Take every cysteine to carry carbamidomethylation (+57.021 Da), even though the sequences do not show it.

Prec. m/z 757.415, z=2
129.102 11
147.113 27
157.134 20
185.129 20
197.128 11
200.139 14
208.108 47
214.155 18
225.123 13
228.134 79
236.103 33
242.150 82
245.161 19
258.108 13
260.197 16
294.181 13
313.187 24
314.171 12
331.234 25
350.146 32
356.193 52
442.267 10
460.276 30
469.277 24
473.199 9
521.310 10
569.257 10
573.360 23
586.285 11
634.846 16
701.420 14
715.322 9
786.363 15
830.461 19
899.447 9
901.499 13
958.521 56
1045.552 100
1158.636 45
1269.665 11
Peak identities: [(147.113, "y1"), (260.197, "y2"), (331.234, "y3"), (460.276, "y4"), (573.360, "y5"), (701.420, "y6"), (830.461, "y7"), (901.499, "y8"), (958.521, "y9"), (1045.552, "y10"), (1158.636, "y11"), (228.134, "b2"), (356.193, "b3"), (469.277, "b4"), (129.102, "y1-18"), (442.267, "y4-18"), (1269.665, "y12-17"), (634.846, "y12-18^2"), (200.139, "a2"), (157.134, "int(AL-28)"), (185.129, "int(AL)"), (214.155, "int(IQ-28)"), (242.150, "int(IQ)"), (258.108, "int(EQ)"), (314.171, "int(LEA)")]
Match: [+43.0058]-AIQLSGAEQLEALK
Confidence in the match: near certain, 99%
Monoisotopic mass: 1512.8148 Da | Explained intensity: 74% | Bond coverage: 12 of 13 | Species: Homo sapiens

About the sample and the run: Sample organism: Homo sapiens. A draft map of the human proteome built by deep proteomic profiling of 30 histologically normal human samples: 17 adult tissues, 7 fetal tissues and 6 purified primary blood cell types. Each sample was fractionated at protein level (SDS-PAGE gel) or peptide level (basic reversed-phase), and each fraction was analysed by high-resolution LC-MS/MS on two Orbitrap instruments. Sample details: clinical group: histologically normal; time: adult; material: CD4+ T cells; extract: basic reversed-phase peptide fractionation; method: basic reversed-phase fractionation, LTQ Orbitrap Elite; fraction: 08. Digestion was done with trypsin. MS2 fragmentation method: HCD.